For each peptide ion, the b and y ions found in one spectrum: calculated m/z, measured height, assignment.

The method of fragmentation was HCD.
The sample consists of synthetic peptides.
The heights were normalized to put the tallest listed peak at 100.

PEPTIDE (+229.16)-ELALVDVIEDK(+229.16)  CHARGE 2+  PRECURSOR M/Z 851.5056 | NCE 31
359.21	33	b1
376.28	100	y1
472.30	44	b2
491.30	33	y2
543.33	73	b3
620.35	35	y3
656.42	83	b4
733.43	39	y4
755.49	45	b5
832.50	48	y5
870.51	67	b6
947.52	61	y6
969.58	32	b7
1046.59	41	y7
1159.68	44	y8

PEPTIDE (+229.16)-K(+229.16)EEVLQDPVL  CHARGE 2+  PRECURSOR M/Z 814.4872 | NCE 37
132.10	1	y1
231.17	9	y2
328.22	14	y3
443.25	2	y4
529.34	33	b5²⁺
587.43	12	b1
593.37	23	b6²⁺
650.88	100	b7²⁺
684.39	3	y6
699.41	4	b8²⁺
716.47	10	b2
748.94	1	b9²⁺
845.51	27	b3
944.58	19	b4
1057.67	11	b5
1185.72	6	b6
1300.75	12	b7

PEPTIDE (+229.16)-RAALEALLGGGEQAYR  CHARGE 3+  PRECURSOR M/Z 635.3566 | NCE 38
175.12	18	y1
193.64	2	b1²⁺
229.16	1	b2²⁺
264.68	3	b3²⁺
321.22	5	b4²⁺
338.18	5	y2
385.74	80	b5²⁺
409.22	9	y3
421.26	100	b6²⁺
475.74	2	y9²⁺
477.80	80	b7²⁺
528.35	2	b3
534.34	20	b8²⁺
537.28	15	y4
562.85	10	b9²⁺
591.36	5	b10²⁺
619.87	4	b11²⁺
641.43	2	b4
666.32	3	y5
684.40	5	b12²⁺
723.34	6	y6
748.43	5	b13²⁺
770.47	18	b5
780.36	17	y7
783.94	2	b14²⁺
837.38	83	y8
841.51	29	b6
950.47	28	y9
954.59	17	b7
1063.55	4	y10
1067.68	1	b8
1134.59	2	y11

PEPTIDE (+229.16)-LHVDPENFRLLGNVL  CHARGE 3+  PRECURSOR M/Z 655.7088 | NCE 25
132.10	15	y1
231.17	11	y2
240.66	2	b2²⁺
290.19	2	b3²⁺
343.25	2	b1
347.71	55	b4²⁺
396.23	2	b5²⁺
402.23	2	y4
460.76	9	b6²⁺
480.31	9	b2
515.32	1	y5
517.78	5	b7²⁺
591.31	2	b8²⁺
636.36	15	y11²⁺
669.36	3	b9²⁺
694.41	35	b4
725.90	4	b10²⁺
782.45	16	b11²⁺
784.50	2	y7
810.96	9	b12²⁺
867.98	100	b13²⁺
917.51	30	b14²⁺
931.57	2	y8
1045.62	4	y9
1271.71	6	y11